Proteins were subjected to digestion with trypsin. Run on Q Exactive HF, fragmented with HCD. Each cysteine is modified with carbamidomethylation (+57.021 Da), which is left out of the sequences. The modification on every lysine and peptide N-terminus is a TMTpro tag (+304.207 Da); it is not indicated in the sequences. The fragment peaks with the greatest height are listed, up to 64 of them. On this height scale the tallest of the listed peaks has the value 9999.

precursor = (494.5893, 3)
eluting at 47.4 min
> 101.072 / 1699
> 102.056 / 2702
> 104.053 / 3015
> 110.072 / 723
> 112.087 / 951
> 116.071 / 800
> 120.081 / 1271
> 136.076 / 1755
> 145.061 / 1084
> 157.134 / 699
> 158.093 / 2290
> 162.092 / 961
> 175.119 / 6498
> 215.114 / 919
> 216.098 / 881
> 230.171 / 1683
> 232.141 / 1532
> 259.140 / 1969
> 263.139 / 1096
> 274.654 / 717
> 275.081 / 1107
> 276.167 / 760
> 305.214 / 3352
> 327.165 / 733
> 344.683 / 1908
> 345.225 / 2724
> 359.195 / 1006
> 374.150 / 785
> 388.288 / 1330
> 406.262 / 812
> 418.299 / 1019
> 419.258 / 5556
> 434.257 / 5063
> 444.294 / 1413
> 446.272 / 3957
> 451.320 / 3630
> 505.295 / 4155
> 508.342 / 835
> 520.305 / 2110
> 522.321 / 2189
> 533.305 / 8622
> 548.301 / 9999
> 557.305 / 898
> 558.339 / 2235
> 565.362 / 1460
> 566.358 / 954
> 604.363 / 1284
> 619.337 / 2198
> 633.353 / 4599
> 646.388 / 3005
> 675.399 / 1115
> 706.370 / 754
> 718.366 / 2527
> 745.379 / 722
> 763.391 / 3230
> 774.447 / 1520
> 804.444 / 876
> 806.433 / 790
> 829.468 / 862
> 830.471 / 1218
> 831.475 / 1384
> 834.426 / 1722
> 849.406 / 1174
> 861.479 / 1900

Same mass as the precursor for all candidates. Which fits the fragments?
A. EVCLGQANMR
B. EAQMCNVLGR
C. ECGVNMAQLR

Answer: B (EAQMCNVLGR). Matched fragment ions of the b and y series: 3 for A, 10 for B and 2 for C.

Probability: 0.99
Peak labels:
| m/z | ion |
|---|---|
| 175.119 | y1 |
| 434.257 | b1 |
| 633.353 | b3 |
| 505.295 | b2 |
| 305.214 | whole tag |
| 104.053 | immonium M |
| 345.225 | y3 |
| 102.056 | immonium E |
| 718.366 | y6 |
| 158.093 | y1-NH3 |
| 558.339 | y5 |
| 101.072 | immonium Q |
| 232.141 | y2 |
| 444.294 | y4 |
| 849.406 | y7 |
| 112.087 | immonium R-NH3 |
| 215.114 | y2-NH3 |
| 406.262 | a1 |
| 374.150 | internal-CNV |